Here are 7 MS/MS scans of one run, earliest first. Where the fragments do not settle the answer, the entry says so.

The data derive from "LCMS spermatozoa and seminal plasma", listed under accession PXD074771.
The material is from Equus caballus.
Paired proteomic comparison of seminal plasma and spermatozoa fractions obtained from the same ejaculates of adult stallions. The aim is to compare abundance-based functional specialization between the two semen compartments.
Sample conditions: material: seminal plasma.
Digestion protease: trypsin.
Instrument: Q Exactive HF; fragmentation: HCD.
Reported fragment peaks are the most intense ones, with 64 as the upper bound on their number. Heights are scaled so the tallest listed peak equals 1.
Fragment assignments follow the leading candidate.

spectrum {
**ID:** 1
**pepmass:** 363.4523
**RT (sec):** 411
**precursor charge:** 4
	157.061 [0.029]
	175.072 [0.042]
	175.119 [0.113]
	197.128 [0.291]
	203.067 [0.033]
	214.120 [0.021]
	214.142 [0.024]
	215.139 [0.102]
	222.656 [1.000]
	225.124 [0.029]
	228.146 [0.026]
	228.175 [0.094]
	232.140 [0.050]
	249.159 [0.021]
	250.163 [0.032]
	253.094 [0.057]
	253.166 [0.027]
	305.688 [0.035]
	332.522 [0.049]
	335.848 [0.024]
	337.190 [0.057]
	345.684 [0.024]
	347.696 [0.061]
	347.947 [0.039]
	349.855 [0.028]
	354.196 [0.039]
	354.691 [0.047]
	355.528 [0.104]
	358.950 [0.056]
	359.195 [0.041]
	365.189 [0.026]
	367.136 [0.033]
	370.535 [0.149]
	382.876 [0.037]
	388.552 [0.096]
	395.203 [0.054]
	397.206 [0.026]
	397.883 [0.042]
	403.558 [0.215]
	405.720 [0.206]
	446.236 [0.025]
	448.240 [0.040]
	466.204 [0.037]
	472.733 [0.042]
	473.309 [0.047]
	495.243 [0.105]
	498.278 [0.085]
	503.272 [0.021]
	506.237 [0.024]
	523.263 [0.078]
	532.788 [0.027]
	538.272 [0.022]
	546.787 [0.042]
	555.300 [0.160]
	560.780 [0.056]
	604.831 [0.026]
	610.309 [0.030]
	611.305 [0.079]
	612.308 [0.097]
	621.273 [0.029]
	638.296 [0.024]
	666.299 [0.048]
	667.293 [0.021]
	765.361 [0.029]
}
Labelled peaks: y1+ +R 175.119, y3++ +LR 222.656, y5++ +ND 337.190, y6++ +H 405.720, y7++ +K[+57.0215] 498.278, y7+++ 332.522, y8++ +N 555.300, y8+++ 370.535, y9++ +V 604.831, y9+++ 403.558, y3-NH3++ 214.142, y6-NH3++ 397.206, y8-NH3++ 546.787, b2-H2O+ 225.124, b8-H2O++ 495.243, a2+ 215.139, prec-H2O++++ 358.950, prec-NH3++++ 359.195, VN internal 214.120, HND internal 367.136
Best candidate: EIVNK[+57.0215]HNDLRR, probability 75%

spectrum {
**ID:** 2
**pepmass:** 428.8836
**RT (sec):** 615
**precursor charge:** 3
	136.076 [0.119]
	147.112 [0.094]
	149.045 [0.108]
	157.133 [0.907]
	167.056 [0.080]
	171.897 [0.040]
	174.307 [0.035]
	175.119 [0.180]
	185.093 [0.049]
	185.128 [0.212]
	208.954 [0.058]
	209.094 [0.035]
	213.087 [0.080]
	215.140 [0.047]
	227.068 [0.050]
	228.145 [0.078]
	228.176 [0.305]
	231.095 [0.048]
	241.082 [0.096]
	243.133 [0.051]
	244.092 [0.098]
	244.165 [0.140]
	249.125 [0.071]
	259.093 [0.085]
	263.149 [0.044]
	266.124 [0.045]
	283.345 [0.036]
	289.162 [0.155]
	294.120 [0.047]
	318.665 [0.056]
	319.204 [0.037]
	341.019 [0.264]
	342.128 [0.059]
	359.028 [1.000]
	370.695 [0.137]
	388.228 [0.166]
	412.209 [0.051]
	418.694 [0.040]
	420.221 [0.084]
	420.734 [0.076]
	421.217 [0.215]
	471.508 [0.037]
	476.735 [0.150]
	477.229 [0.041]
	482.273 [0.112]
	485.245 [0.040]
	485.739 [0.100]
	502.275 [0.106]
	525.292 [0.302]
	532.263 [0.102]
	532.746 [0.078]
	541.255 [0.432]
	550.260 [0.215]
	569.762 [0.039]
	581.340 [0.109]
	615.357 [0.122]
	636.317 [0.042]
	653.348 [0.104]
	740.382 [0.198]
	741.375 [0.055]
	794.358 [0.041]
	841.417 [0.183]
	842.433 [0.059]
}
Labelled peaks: y1+ +R 175.119, y2+ +N 289.162, y3+ +V 388.228, y4+ +H 525.292, y4++ 263.149, y5+ +Q 653.348, y6+ +S 740.382, y6++ 370.695, y7++ +T 421.217, y8++ +E 485.739, y9++ +E 550.260, b2+ +AI 185.128, y5-NH3+ 636.317, y5-NH3++ 318.665, y7-H2O++ 412.209, y8-H2O++ 476.735, y8-NH3++ 477.229, y9-H2O++ 541.255, a2+ 157.133, IE-CO internal 215.140, EE-H2O internal 241.082, IE internal 243.133, EE internal 259.093, QH internal 266.124
Best candidate: AIEETSQHVNR isolated at M+1, probability 99%
Modified residues: none
Theoretical neutral mass: 1282.6266 Da

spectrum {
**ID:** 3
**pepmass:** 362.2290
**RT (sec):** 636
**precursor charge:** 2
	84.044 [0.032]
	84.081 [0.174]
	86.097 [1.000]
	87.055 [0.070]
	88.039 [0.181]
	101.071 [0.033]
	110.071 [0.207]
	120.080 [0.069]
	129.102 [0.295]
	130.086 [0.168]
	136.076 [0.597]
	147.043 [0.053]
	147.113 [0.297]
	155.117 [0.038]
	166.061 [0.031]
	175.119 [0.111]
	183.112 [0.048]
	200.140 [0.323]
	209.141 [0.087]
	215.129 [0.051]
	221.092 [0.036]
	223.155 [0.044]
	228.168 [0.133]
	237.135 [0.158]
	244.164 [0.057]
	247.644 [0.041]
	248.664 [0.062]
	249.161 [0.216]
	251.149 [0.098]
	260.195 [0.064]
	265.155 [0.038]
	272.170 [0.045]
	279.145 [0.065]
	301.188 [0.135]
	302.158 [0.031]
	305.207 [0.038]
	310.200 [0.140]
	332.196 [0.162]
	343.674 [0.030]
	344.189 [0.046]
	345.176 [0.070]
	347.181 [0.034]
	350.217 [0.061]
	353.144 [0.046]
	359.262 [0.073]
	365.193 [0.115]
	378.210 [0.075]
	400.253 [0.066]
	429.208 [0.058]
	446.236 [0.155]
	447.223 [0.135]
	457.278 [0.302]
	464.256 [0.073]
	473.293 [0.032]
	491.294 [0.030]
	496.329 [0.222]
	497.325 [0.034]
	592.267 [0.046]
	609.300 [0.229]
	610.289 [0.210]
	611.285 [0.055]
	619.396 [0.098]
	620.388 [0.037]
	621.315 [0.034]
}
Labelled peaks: y1+ +K 147.113, y2+ +I 260.195, b2+ +HL 251.149, b3+ +V 350.217, b5+ +GG 464.256, y1-H2O+ 129.102, y1-NH3+ 130.086, a2+ 223.155, immonium K-NH3 84.081, immonium L/I 86.097, immonium H 110.071
Best candidate: HLVGGIK, probability 25% / GIGHVIK, probability 10%
Another sequence also explains some of the peaks.

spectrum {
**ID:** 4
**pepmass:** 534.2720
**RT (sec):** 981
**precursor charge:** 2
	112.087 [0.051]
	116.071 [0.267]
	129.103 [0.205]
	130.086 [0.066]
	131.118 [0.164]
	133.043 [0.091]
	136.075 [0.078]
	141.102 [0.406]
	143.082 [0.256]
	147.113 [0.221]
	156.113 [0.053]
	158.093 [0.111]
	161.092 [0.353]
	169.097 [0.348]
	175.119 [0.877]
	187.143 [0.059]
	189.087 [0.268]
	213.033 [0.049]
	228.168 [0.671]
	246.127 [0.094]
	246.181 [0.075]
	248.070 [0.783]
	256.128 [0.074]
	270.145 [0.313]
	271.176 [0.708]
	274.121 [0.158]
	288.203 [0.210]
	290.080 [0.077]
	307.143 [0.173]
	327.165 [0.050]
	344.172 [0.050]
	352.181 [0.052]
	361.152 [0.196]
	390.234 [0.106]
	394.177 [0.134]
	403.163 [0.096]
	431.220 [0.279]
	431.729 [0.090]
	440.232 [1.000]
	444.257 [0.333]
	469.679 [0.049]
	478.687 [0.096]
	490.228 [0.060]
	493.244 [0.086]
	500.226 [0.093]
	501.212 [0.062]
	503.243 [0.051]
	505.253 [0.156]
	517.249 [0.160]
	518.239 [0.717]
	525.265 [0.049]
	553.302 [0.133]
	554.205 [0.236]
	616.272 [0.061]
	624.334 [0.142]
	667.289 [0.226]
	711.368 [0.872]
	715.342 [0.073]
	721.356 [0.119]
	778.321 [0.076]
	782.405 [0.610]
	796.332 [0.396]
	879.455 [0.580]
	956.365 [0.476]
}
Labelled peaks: y1+ +K 147.113, y2+ +V 246.181, y4+ +GS 390.234, y5+ +Y 553.302, y6+ +A 624.334, y7+ +S 711.368, y8+ +A 782.405, y9+ +P 879.455, y9++ 440.232, b2+ +ST 189.087, y1-H2O+ 129.103, y1-NH3+ 130.086, y2-H2O+ 228.168, a2+ 161.092, prec-H2O++ 525.265, PAS internal 256.128, TPA internal 270.145, PASA internal 327.165, PASAY internal 490.228, immonium Y 136.075
Best candidate: STPASAYGSVK, probability 99%
Modified residues: none
Theoretical neutral mass: 1066.5295 Da
Mass error: -0.0 ppm

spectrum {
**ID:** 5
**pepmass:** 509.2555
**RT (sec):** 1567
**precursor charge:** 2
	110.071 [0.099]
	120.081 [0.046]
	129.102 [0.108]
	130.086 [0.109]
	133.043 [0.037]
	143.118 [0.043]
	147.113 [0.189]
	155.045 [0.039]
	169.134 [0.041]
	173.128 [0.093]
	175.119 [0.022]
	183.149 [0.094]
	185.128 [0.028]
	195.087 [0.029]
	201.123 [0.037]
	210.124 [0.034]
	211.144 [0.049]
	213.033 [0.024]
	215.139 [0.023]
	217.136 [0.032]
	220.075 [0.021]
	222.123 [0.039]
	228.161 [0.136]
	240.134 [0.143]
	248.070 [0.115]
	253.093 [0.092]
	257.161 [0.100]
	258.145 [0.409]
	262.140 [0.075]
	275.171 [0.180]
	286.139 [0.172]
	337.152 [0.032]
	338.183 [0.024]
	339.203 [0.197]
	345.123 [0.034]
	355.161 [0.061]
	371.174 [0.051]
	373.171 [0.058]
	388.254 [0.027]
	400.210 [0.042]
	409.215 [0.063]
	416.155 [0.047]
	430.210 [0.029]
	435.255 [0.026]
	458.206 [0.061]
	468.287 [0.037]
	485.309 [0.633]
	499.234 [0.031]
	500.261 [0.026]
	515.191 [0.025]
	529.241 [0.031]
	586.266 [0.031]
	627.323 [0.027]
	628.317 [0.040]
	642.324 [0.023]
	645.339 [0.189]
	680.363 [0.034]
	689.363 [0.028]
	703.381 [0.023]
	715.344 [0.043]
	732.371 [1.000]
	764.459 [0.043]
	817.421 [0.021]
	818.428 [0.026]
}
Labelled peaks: y1+ +K 147.113, y2+ +Q 275.171, y3+ +I 388.254, y4+ +P 485.309, y5+ +C[+57.0215] 645.339, y6+ +S 732.371, b3+ +[+27.9949]-SGI 286.139, b4+ +S 373.171, y1-H2O+ 129.102, y1-NH3+ 130.086, y2-H2O+ 257.161, y4-NH3+ 468.287, y5-NH3+ 628.317, y6-NH3+ 715.344, b2-H2O+ 155.045, b4-H2O+ 355.161, b5-H2O+ 515.191, a3+ 258.145, IS-CO internal 173.128, PI-CO internal 183.149, IS internal 201.123, PI internal 211.144, SC[+57.0215]-CO internal 220.075, SC[+57.0215] internal 248.070, PIQ internal 339.203, SC[+57.0215]P internal 345.123, C[+57.0215]PI internal 371.174, ISC[+57.0215]P internal 458.206, C[+57.0215]PIQ internal 499.234, immonium C(cam) 133.043
Best candidate: [+27.9949]-SGISC[+57.0215]PIQK, probability 90%
Modified residues: formylation on the N-terminus and carbamidomethylation on C5
Theoretical neutral mass: 1016.4961 Da
Mass error: +0.4 ppm

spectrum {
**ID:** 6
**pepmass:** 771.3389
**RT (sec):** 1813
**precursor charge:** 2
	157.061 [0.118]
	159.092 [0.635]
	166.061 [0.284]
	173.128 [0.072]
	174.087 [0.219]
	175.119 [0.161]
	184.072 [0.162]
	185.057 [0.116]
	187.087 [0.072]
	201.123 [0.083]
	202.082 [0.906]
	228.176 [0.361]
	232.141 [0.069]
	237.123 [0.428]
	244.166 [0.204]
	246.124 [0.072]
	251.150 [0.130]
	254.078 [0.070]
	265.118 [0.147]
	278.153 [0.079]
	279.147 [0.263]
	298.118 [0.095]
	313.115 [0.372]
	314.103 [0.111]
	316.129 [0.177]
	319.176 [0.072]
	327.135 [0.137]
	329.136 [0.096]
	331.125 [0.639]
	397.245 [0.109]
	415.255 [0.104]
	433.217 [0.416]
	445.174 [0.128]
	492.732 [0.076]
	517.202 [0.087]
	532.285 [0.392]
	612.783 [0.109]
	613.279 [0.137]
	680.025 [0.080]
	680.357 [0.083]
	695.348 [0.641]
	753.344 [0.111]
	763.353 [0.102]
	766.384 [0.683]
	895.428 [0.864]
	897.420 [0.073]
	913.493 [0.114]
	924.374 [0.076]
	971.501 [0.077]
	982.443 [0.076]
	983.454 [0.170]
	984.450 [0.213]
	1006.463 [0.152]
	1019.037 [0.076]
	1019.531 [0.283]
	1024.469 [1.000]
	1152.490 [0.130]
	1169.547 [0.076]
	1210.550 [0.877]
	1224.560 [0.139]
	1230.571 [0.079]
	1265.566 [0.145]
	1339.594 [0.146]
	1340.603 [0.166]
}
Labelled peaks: y1+ +R 175.119, y2+ +G 232.141, y3+ +S 319.176, y4+ +N 433.217, y5+ +V 532.285, y6+ +Y 695.348, y7+ +A 766.384, y8+ +E 895.428, y9+ +E 1024.469, y10+ +W 1210.550, y11+ +E 1339.594, b2+ +NS 202.082, b3+ +E 331.125, b4+ +W 517.202, y9-H2O+ 1006.463, b2-H2O+ 184.072, b2-NH3+ 185.057, b3-H2O+ 313.115, a2+ 174.087, EW-H2O internal 298.118, EW internal 316.129, EWE internal 445.174, immonium W 159.092, y11+ M+1 1340.603
Best candidate: NSEWEEAYVNSGR isolated at M+1, probability 99%
Modified residues: none
Theoretical neutral mass: 1539.6590 Da

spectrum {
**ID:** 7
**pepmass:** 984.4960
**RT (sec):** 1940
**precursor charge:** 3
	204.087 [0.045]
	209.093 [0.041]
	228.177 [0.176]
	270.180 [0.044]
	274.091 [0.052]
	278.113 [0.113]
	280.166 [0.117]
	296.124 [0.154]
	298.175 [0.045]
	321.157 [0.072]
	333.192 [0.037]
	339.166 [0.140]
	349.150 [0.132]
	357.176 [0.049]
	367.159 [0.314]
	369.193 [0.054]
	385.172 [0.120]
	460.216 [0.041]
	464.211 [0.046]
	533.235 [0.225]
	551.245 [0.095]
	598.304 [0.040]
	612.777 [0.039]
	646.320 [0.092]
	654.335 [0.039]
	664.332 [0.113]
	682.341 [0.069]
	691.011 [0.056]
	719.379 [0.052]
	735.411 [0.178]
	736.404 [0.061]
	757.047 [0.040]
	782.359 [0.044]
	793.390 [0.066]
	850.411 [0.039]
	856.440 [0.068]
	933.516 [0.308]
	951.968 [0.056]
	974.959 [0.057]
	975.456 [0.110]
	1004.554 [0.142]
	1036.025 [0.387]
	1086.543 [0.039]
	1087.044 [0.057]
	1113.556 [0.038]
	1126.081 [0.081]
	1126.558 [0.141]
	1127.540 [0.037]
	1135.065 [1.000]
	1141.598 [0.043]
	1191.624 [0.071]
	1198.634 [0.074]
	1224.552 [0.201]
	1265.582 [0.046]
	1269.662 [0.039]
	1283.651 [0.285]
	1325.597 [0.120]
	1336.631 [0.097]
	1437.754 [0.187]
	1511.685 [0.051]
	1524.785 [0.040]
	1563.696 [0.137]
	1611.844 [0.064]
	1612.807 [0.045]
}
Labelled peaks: y7+ 735.411, y9+ +PT 933.516, y10+ +A 1004.554, y11+ +H 1141.598, y12+ +G 1198.634, y13+ +A 1269.662, y15+ +PA 1437.754, y15++ 719.379, y16+ +S 1524.785, y17+ +S 1611.844, y19++ +YQ 951.968, y21++ +PA 1036.025, y22++ +T 1086.543, y23++ +P 1135.065, y24++ +I 1191.624, y26++ +PS 1283.651, b4+ 385.172, b7+ +PSI 682.341, y23-H2O++ 1126.081, y23-NH3++ 1126.558, b2-H2O+ 209.093, b3-H2O+ 296.124, b4-H2O+ 367.159, b5-H2O+ 464.211, b6-H2O+ 551.245, b7-H2O+ 664.332, a4+ 357.176, PSI-H2O internal 280.166, PSI internal 298.175, PAYQ internal 460.216, y22++ M+1 1087.044
Best candidate: EPSAPSIPTPAYQSSPAAGHAPTPPTPAPR isolated at M+1, probability 99%
Modified residues: none
Theoretical neutral mass: 2949.4621 Da